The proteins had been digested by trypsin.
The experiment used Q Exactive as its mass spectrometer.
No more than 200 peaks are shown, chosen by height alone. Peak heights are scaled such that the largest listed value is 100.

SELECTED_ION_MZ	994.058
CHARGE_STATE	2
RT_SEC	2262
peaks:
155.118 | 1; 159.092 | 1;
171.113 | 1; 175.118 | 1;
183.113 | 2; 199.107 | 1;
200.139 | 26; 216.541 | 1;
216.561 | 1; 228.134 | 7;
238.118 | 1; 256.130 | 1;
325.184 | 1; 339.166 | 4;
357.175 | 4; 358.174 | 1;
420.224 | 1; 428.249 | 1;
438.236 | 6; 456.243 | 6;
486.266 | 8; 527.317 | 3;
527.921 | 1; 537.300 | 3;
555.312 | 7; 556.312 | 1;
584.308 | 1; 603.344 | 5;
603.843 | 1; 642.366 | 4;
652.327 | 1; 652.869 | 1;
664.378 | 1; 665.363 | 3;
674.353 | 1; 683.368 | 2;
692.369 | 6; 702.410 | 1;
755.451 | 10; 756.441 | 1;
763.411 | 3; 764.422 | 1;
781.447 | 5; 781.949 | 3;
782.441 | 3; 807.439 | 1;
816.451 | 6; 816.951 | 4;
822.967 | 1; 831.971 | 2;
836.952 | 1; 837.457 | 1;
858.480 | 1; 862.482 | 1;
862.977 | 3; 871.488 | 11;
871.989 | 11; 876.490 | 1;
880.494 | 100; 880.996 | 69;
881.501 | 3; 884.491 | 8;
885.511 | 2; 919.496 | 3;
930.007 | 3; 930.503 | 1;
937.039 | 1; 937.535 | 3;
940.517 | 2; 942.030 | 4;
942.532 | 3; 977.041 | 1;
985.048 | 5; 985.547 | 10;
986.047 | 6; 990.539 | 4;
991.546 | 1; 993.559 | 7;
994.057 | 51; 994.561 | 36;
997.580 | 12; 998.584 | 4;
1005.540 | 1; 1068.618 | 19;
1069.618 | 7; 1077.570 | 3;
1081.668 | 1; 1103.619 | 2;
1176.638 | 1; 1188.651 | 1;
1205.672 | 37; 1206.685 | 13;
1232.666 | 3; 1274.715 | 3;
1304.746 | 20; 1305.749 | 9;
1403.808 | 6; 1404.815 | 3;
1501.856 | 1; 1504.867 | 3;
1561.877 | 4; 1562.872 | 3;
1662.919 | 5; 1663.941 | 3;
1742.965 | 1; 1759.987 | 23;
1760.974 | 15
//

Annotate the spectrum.
| m/z | ion |
|---|---|
| 880.494 | y18++ |
| 880.996 | y18++ isotope |
| 994.057 | p++ |
| 1205.672 | y12 |
| 994.561 | p++ isotope |
| 200.139 | a2 |
| 1759.987 | y18 |
| 1304.746 | y13 |
| 1068.618 | y11 |
| 1206.685 | y12 isotope |
| 997.580 | y10 |
| 871.989 | y18-H2O++ isotope |
| 871.488 | y18-H2O++ |
| 755.451 | y8 |
| 985.547 | p-NH3++ |
| 1305.749 | y13 isotope |
| 884.491 | y9 |
| 486.266 | y6 |
| 228.134 | b2 |
| 555.312 | int. PTGTVV |
| 1069.618 | y11 isotope |
| 1403.808 | y14 |
| 456.243 | int. PTGTV |
| 986.047 | p-NH3++ isotope |
| 781.447 | y16++ |
| 1662.919 | y17 |
| 985.048 | p-H2O++ |
| 603.344 | y12++ |
| 998.584 | y10 isotope |
| 357.175 | int. PTGT |
| 642.366 | y7 |
| 990.539 | b10 |
| 1561.877 | y16 |
| 1404.815 | y14 isotope |
| 1562.872 | y16 isotope |
| 1504.867 | y15 |
| 1232.666 | b12 |
| 665.363 | b7-H2O |
| 781.949 | y16++ isotope |
| 919.496 | b9 |
| 881.501 | y18++ 2nd isotope |
| 782.441 | b8 |
| 937.535 | y19++ isotope |
| 683.368 | b7 |
| 831.971 | y17++ |
| 1103.619 | b11 |
| 603.843 | y12++ isotope |
| 937.039 | y19++ |
| 876.490 | b18-H2O++ |
| 1501.856 | b14 |
| 702.410 | y14++ |
| 1742.965 | y18-NH3 |
| 584.308 | b6 |
| 991.546 | b10 isotope |
| 199.107 | int. PT |
| 325.184 | b3 |
| 652.869 | y13++ |
| 556.312 | a6 |
| 664.378 | b13-H2O++ |
| 171.113 | int. PT-CO |
| 1188.651 | y12-NH3 |
| 822.967 | y17-H2O++ |
| 238.118 | int. PTG-H2O |
| 256.130 | int. PTG |

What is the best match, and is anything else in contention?
NIPTGTVVHAIELRPGGGAK (confidence 0.99)

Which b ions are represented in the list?
b2, b3, b6, b7, b8, b9, b10, b11, b12 and b14.

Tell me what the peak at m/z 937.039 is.
m/z 937.039 is y19++: the last 19 residues (IPTGTVVHAIELRPGGGAK), charge 2+.

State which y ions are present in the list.
y6, y7, y8, y9, y10, y11, y12, y13, y14, y15, y16, y17, y18 and y19.